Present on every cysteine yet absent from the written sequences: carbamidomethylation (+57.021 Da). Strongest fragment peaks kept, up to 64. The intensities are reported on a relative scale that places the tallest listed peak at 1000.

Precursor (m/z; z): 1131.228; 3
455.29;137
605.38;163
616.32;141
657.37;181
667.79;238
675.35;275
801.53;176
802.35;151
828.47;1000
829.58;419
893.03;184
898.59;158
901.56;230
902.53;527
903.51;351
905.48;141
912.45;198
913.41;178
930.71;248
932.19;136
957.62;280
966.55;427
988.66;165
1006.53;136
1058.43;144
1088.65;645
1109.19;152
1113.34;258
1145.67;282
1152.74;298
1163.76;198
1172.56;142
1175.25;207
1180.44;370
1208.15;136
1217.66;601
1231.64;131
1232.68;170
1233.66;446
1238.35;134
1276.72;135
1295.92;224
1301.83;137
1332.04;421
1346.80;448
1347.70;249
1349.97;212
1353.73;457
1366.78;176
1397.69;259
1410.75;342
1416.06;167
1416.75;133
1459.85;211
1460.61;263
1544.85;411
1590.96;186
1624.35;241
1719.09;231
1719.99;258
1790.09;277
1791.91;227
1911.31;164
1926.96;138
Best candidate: ETLEVIAAAHGASDHVAQMIEEWNLADIAGTK as its M+1 isotope - 85%
Elemental formula: C147H232N40O50S
Matched intensity: 35%
Bonds covered: 11 of 31
Measured neutral mass: 3390.662 Da (M+1 peak)
Ions assigned: b4-18 at 455.29, y7-18 at 657.37, y7 at 675.35, b16^2 at 801.53, b9 at 898.59, y9 at 902.53, y9+i at 903.51, b19-18^2 at 957.62, b19^2 at 966.55, y10 at 1088.65, b12-18 at 1145.67, b12 at 1163.76, y11 at 1217.66, b13-18 at 1232.68, y23-18^2 at 1238.35, y12 at 1346.80, y26^2 at 1353.73, y13 or y28^2 at 1459.85, y14 at 1590.96

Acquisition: The biological material was derived from Cutibacterium granulosum DSM 20700. The digesting enzyme was trypsin. These are CID spectra acquired on Orbitrap Fusion Lumos. Fragments were measured at unit resolution, so match them within 0.5 m/z.